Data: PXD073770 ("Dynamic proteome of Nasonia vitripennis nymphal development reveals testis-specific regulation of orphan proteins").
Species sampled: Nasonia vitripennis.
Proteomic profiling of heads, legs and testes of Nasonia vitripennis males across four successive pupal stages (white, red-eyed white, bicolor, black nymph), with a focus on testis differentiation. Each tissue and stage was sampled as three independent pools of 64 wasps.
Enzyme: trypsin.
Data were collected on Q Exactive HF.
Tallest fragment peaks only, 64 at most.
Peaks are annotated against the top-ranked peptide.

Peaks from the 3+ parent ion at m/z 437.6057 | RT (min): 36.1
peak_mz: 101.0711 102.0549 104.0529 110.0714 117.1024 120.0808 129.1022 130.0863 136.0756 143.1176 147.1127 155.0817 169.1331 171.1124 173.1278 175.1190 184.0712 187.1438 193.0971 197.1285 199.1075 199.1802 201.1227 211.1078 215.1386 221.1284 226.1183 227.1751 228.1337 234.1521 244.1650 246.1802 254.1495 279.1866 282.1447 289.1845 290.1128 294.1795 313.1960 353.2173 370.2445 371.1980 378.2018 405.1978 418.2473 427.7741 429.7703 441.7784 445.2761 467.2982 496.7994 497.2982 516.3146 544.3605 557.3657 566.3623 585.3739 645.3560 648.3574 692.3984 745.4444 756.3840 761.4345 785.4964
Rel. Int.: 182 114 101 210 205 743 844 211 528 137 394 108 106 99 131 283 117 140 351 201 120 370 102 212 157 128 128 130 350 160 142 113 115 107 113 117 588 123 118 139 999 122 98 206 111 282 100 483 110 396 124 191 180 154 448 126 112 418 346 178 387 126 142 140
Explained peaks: 147.1127: y1 +K; 246.1802: y2 +V; 557.3657: y5 +PTI; 279.1866: y5(2+); 745.4444: y7 +ST; 370.2445: b4; 467.2982: b5 +P; 234.1521: b5(2+); 566.3623: b6 +V; 129.1022: y1-H2O; 130.0863: y1-NH3; 254.1495: b3-NH3; 353.2173: b4-NH3
Best candidate: KAAVPVSTPTIVK
Confidence: high
Modified residues: none | Error: -1.3 ppm | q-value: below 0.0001 | Measured neutral mass: 1309.795 Da | Order not fixed by the main ion series: K1-V4, S7-T8, P9-I11